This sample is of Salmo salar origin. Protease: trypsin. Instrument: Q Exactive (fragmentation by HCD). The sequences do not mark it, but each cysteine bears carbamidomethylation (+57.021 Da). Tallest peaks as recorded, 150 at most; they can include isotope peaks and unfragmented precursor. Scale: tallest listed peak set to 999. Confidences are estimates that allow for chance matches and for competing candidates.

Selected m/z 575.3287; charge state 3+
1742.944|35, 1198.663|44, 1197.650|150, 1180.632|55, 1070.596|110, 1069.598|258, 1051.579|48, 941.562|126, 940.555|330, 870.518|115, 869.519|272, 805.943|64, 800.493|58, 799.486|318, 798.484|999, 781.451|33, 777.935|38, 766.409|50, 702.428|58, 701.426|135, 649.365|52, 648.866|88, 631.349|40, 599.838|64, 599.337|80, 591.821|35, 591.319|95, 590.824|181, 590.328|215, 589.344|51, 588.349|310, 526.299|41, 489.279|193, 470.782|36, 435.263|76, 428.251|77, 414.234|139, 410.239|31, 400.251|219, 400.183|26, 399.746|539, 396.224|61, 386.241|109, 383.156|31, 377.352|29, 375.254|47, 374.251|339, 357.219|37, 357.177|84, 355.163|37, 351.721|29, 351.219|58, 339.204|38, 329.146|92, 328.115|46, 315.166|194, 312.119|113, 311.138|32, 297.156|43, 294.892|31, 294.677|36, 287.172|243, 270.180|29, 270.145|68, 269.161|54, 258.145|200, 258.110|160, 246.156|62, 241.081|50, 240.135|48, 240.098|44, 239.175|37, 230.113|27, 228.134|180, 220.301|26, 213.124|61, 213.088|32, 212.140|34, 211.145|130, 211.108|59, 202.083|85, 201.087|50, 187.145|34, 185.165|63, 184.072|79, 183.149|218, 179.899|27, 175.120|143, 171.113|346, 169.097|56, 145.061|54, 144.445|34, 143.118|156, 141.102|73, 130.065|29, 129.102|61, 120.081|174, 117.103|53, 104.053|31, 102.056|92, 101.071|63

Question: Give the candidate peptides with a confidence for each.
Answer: IGSGLVQEAAPLVDKAR (99%)

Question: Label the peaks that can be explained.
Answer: immonium Q at 101.071, immonium E at 102.056, AP-CO internal at 141.102, a2 at 143.118, GS internal at 145.061, AP internal at 169.097, b2 at 171.113, y1 at 175.120, PL-CO internal at 183.149, GSG-H2O internal at 184.072, EA internal at 201.087, GSG internal at 202.083, PL internal at 211.145, VQ internal at 228.134, QE-CO internal at 230.113, QE-H2O internal at 240.098, b3-H2O at 240.135, y2 at 246.156, QE internal at 258.110, b3 at 258.145, GLV internal at 270.180, a4 at 287.172, y5++ at 294.677, b4-H2O at 297.156, QEA-H2O internal at 311.138, b4 at 315.166, QEA internal at 329.146, y6++ at 351.219, y6++ 13C at 351.721, VQE internal at 357.177, y3 at 374.251, y3 13C at 375.254, y7++ at 399.746, QEAA internal at 400.183, y7++ 13C at 400.251, b5-H2O at 410.239, VDKA internal at 414.234, b5 at 428.251, y8++ at 435.263, y9++ at 470.782, y4 at 489.279, y10-H2O++ at 526.299, y5 at 588.349, y11-H2O++ at 590.328, y11-H2O++ 13C at 590.824, y11++ at 599.337, y11++ 13C at 599.838, y12++ at 648.866, y12++ 13C at 649.365, y6 at 701.426, y6 13C at 702.428, b8-H2O at 766.409, y7-NH3 at 781.451, y7 at 798.484, y7 13C at 799.486, y7 13C2 at 800.493, y16++ at 805.943, y8 at 869.519, y8 13C at 870.518, y9 at 940.555, y9 13C at 941.562, y10-H2O at 1051.579, y10 at 1069.598, y10 13C at 1070.596, y11-NH3 at 1180.632, y11 at 1197.650, y11 13C at 1198.663